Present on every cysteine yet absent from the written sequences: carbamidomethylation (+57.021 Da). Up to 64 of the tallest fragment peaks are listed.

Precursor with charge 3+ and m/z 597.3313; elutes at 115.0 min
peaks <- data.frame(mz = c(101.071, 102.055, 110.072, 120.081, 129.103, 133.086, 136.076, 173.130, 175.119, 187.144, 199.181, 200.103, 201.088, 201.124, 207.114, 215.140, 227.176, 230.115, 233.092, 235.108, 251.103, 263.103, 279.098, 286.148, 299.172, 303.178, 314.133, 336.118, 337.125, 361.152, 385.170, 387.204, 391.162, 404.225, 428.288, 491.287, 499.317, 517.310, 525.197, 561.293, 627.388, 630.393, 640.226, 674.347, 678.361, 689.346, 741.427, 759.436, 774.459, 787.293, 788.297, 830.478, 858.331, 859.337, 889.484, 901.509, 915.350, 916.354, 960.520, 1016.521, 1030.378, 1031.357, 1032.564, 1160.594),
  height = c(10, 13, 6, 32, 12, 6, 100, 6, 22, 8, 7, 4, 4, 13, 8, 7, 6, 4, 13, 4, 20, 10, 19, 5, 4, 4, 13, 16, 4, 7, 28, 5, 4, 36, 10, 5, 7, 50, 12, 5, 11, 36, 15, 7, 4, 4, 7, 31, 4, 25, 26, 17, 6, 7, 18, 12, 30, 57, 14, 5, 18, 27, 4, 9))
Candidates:
* KSIVAQFDAAELITQR (confidence 0.99)
PTMs: none | Molecular formula: C79H132N22O25 | Theoretical neutral mass: 1788.9734 Da | Mass error: -0.7 ppm | Explained intensity: 39% | Cleavages seen: 12 of 15 | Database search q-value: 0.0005 | Protein's organism: Saccharomyces cerevisiae | Neutral mass: 1788.972 Da
Peaks accounted for: immonium Q 101.071; immonium E 102.055; immonium F 120.081; y_1 175.119; y_2-17 286.148; internal VAQ 299.172; y_2 303.178; y_3-17 387.204; internal QFD 391.162; y_3 404.225; b_4 428.288; b_5 499.317; y_4 517.310; b_6 627.388; y_5 630.393; y_6-18 741.427; y_6 759.436; b_7 774.459; y_7 830.478; b_8 889.484; y_8 901.509; b_9 960.520; y_9 1016.521; b_11 1160.594

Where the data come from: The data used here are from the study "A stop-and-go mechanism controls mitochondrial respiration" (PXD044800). Sample species: Saccharomyces cerevisiae. Digested with trypsin. Instrument = Orbitrap Exploris 480.